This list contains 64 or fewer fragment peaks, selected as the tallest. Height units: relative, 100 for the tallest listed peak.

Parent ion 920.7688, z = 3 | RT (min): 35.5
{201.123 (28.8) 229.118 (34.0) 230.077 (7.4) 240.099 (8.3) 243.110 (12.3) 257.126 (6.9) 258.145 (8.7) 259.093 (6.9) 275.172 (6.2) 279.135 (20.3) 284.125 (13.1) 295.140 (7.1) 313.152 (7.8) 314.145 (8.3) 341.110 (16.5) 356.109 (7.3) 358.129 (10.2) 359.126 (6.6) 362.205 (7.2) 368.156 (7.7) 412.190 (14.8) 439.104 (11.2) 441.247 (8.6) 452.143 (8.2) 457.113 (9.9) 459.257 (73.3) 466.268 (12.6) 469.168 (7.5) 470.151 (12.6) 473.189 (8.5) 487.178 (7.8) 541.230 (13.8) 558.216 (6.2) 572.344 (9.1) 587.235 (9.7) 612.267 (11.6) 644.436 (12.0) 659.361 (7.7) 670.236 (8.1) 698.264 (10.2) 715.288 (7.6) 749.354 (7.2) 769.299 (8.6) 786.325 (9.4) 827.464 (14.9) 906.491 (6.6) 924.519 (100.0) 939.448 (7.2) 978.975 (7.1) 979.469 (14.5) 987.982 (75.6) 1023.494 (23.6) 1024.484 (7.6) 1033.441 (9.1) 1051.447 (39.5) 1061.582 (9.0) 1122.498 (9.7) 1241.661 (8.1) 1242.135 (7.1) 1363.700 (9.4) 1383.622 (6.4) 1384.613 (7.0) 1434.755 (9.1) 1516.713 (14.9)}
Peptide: VEEDNQAPGEQEASNTHPPASLPSQK
Match confidence: 99%
Molecular formula: C114H178N34O46; Calculated mass: 2759.2634 Da; Precursor mass error: +7.6 ppm; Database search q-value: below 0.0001; Observed mass: 2759.285 Da; Residues whose order the peaks leave open: V1-E2, E3-D4, G9-E12, S14-T16, P19-A20, Q25-K26
Annotation: a2 = 201.123, b2 = 229.118, int DN = 230.077, int NQ = 243.110, y2-17 = 258.145, int EE = 259.093, y2 = 275.172, int PGE = 284.125, int PSQ-18 = 295.140, int PSQ = 313.152, int NQA = 314.145, y3 = 362.205, y4-18 = 441.247, y4 = 459.257, int PPASL = 466.268, b4 = 473.189, int EDNQ = 487.178, int PGEQE = 541.230, y5 = 572.344, b5 = 587.235, int PGEQEA = 612.267, y6 = 659.361, b6-17 = 698.264, b6 = 715.288, b7-17 = 769.299, b7 = 786.325, y8 = 827.464, y9-18 = 906.491, y9 = 924.519, y18^2 = 939.448, y19-18^2 = 978.975, y19-17^2 = 979.469, y19^2 = 987.982, y20^2 = 1023.494, b20^2 = 1051.447, y10 = 1061.582, y13 = 1363.700, y14 = 1434.755

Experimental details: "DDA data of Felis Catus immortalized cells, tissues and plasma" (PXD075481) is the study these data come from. This sample is of Felis catus origin. Sample conditions: material: brain tissue; health: healthy. Proteins were proteolysed with trypsin. The measurements used Q Exactive HF as the mass spectrometer and HCD for fragmentation.